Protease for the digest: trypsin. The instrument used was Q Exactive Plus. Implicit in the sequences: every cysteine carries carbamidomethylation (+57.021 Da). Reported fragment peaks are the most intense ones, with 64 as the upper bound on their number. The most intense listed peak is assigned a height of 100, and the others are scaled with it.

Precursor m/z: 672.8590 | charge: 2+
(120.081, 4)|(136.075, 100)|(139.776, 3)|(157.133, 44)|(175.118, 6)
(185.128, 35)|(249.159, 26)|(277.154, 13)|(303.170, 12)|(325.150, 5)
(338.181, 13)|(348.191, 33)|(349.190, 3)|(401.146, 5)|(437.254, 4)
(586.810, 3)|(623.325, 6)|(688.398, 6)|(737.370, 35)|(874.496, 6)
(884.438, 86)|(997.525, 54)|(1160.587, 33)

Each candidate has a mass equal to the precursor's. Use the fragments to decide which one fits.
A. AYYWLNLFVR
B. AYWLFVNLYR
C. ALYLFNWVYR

Option: C; peptide: ALYLFNWVYR.

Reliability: very high
Assigned peaks: 136.08 is imm(Y); 884.44 is y6; 997.53 is y7; 157.13 is a2; 185.13 is b2; 737.37 is y5; 1160.59 is y8; 348.19 is b3; 249.16 is internal LY-CO; 338.18 is y2; 277.15 is internal LY; 623.33 is y4; 175.12 is y1; 437.25 is y3; 120.08 is imm(F)